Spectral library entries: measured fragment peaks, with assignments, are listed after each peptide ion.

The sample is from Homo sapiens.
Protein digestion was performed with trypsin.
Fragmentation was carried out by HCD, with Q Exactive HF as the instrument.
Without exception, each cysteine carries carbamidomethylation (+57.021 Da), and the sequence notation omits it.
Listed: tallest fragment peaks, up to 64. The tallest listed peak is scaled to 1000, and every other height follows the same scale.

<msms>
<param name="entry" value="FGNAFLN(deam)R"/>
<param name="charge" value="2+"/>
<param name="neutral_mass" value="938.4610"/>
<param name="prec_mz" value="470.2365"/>
<mz_values>102.056 103.055 110.072 112.088 120.081 127.050 129.103 130.087 132.081 136.076 141.066 147.113 158.093 159.092 171.113 172.072 175.119 177.103 186.087 201.123 205.098 219.114 243.109 272.136 273.119 289.163 290.146 319.140 333.155 345.156 362.183 373.152 386.205 390.178 402.247 403.230 492.226 549.315 550.301 620.353 621.339 631.321 631.845 718.356 734.391 735.382 741.486 774.392 775.377 791.416 792.404 803.372</mz_values>
<intensity_values>12 48 37 19 1000 11 28 11 22 77 12 13 66 19 14 36 160 100 23 13 107 18 22 36 28 17 132 70 14 45 16 11 14 18 32 76 19 43 93 32 67 12 12 18 15 68 10 22 54 44 141 11</intensity_values>
<assignment>"" "" "" "imm(R-NH3)" "imm(F)" "" "" "" "" "" "" "" "y1-NH3" "" "" "internal GN" "y1" "a2" "internal NA" "" "b2" "internal AF" "internal GNA" "y2-H2O" "y2-NH3" "" "y2" "b3" "internal NAF" "" "a4" "b4-NH3" "y3-NH3" "b4" "" "y3" "" "" "y4" "" "y5" "" "" "y6-NH3" "" "y6" "" "" "y7-NH3" "" "y7" ""</assignment>
</msms>
How sure: 98%